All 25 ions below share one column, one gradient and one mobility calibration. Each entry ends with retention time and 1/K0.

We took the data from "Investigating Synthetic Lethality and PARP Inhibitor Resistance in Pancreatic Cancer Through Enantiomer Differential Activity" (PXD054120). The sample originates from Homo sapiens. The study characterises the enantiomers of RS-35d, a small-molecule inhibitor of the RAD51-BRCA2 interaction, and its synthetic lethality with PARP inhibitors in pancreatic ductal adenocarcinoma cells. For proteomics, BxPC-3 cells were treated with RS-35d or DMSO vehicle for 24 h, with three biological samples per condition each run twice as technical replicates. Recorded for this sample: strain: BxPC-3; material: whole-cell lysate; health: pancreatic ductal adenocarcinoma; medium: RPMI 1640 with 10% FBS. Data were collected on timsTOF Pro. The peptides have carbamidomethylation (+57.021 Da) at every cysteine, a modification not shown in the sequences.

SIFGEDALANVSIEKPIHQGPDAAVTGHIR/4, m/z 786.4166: 38.3 min, 1/K0 1.029
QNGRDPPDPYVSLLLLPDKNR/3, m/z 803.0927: 40.9 min, 1/K0 1.056
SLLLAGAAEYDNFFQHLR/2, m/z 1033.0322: 51.8 min, 1/K0 1.328
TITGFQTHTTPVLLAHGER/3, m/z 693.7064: 29.2 min, 1/K0 0.988
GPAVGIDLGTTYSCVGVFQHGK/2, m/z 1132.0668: 40.4 min, 1/K0 1.318
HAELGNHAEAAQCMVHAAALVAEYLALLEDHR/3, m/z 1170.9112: 57.2 min, 1/K0 1.345
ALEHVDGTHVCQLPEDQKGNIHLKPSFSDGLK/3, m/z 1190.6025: 29.6 min, 1/K0 1.132
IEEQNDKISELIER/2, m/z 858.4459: 30.5 min, 1/K0 1.101
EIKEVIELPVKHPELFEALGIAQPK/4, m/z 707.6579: 46.1 min, 1/K0 1.007
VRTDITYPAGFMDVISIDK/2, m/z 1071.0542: 47.6 min, 1/K0 1.226
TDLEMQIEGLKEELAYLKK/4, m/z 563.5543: 47.1 min, 1/K0 0.843
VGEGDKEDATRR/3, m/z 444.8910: 7.4 min, 1/K0 0.756
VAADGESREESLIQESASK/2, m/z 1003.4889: 24.7 min, 1/K0 1.173
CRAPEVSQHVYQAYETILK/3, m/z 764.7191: 35.6 min, 1/K0 0.962
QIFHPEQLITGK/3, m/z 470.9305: 34.0 min, 1/K0 0.818
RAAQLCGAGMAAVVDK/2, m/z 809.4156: 25.4 min, 1/K0 1.075
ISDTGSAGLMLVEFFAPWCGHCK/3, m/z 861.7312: 58.3 min, 1/K0 1.062
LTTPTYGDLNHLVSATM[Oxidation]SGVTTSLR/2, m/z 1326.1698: 56.4 min, 1/K0 1.329
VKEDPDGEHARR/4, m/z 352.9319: 7.2 min, 1/K0 0.693
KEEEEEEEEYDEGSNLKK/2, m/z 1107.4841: 17.0 min, 1/K0 1.155
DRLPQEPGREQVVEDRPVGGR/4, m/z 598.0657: 21.1 min, 1/K0 0.876
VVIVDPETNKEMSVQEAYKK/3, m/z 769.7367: 27.8 min, 1/K0 1.007
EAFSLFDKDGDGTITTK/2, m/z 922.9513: 35.6 min, 1/K0 1.096
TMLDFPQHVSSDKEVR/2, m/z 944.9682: 27.2 min, 1/K0 1.128
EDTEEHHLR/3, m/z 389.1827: 9.5 min, 1/K0 0.701